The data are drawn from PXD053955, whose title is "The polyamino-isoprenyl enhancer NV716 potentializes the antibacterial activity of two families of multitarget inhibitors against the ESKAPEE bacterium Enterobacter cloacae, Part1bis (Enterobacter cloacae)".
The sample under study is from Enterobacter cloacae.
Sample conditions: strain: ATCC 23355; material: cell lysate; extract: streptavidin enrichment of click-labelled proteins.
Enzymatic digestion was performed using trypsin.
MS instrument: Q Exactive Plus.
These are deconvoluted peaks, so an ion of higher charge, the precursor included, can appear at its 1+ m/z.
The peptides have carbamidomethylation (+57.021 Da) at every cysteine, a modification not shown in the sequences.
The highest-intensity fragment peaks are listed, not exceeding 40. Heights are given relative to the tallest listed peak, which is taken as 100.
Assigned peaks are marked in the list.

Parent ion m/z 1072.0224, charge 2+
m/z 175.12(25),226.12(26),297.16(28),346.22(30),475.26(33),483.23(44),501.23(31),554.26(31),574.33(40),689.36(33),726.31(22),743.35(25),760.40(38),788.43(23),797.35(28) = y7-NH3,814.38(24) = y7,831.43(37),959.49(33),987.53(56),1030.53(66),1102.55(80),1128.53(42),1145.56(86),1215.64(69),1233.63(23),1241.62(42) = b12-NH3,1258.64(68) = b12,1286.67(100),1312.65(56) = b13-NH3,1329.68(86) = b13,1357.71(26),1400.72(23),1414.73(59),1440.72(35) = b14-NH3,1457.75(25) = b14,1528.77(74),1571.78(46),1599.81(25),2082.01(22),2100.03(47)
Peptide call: TAQGTETARTLQAQFGDGYK
Match confidence: toss-up, 60%